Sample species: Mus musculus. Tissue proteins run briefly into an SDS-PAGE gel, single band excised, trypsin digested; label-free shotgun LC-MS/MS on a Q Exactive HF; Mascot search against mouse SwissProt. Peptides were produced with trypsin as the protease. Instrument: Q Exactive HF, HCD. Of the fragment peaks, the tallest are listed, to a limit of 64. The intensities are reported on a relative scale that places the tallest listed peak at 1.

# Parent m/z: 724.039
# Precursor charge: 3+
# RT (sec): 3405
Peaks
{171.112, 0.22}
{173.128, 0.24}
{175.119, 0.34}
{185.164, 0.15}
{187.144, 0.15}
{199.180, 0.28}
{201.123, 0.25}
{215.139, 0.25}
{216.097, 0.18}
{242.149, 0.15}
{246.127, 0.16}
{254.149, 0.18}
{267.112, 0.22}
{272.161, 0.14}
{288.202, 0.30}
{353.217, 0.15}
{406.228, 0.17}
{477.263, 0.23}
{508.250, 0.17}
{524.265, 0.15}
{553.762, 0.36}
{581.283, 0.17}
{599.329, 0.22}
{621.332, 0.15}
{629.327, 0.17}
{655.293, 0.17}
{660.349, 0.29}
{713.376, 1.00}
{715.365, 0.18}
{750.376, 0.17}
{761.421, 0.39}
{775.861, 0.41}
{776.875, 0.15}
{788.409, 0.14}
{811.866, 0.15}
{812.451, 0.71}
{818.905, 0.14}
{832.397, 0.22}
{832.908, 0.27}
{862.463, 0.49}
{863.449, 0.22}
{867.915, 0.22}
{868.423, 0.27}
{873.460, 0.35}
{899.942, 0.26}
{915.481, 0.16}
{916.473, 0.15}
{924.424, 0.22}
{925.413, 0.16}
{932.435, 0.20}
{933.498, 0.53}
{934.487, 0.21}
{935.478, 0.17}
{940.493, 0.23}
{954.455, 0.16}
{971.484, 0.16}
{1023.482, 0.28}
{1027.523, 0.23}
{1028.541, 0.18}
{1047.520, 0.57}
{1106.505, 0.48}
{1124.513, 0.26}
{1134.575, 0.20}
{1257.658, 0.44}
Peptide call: C[Carbamidomethyl]LAVHPDMVTIATGQVAGTTK
Reliability: 90%
Runners-up: nothing close
Modified residues: carbamidomethylation on C1
Taxon: Mus musculus
Neutral mass: 2169.095 Da
Order not shown by the fragments: C1-H5, P6-M8, G14-V16, G18-K21
Annotation: 246.127 a2, 406.228 y4, 477.263 y5, 553.762 b10-H2O++, 581.283 b5, 761.421 y8, 862.463 y9, 915.481 y10-H2O, 916.473 y10-NH3, 924.424 b8, 933.498 y10, 940.493 y19-NH3++, 1023.482 b9, 1106.505 b10-H2O, 1124.513 b10